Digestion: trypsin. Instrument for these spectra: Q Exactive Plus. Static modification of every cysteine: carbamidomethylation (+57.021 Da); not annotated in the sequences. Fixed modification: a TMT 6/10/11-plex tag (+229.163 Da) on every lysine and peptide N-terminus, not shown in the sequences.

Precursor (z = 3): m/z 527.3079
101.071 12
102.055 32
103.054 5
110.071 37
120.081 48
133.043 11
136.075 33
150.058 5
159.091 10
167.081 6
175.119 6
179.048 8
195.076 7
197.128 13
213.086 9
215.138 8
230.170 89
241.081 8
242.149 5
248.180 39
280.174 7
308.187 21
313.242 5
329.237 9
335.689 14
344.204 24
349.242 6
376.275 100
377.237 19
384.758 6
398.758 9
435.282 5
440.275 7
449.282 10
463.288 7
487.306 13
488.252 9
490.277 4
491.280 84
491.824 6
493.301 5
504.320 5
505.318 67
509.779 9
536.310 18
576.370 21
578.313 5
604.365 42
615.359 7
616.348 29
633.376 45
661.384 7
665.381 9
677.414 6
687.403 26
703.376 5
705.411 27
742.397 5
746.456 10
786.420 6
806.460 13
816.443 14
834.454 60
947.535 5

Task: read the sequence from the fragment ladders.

From precursor m/z 527.3079 and charge 3+, the neutral mass comes to 1578.902 Da.

We read the y series from the C-terminus, starting from water plus a proton (19.018):
y1 376.275: +357.257 = K(+229.16)
y2 505.318: +129.043 = E
y3 633.376: +128.058 = Q
y4 746.456: +113.080 = L/I
From the final y ion to the whole peptide (MH+): 833.45 = a gap that this step does not resolve

From a start of one proton (1.007), the b ions read from the N-terminal end:
b1 377.237: +376.230 = F with the terminal +229.16
b2 491.280: +114.043 = N
b3 604.365: +113.085 = L/I
b4 705.411: +101.046 = T
b5 834.454: +129.043 = E
b6 947.535: +113.081 = L/I
Last b ion to whole peptide (MH+, less water): 614.36 = a gap that this step does not resolve

The match is the peptide FNLTEIQEK. Its calculated mass is 1578.902 Da. These steps cannot tell L from I.

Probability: 0.99
Fragment assignments:
mz,ion
101.071,imm(Q)
102.055,imm(E)
120.081,imm(F)
197.128,int(LT-H2O)
215.138,int(LT)
230.170,cleaved tag
242.149,int(IQ)
308.187,y3-H2O²⁺
349.242,a1
376.275,y1
377.237,b1
463.288,a2
487.306,y2-H2O
491.280,b2
505.318,y2
536.310,y7-H2O²⁺
576.370,a3
604.365,b3
615.359,y3-H2O
616.348,y3-NH3
633.376,y3
677.414,a4
687.403,b4-H2O
705.411,b4
746.456,y4
806.460,a5
816.443,b5-H2O
834.454,b5
947.535,b6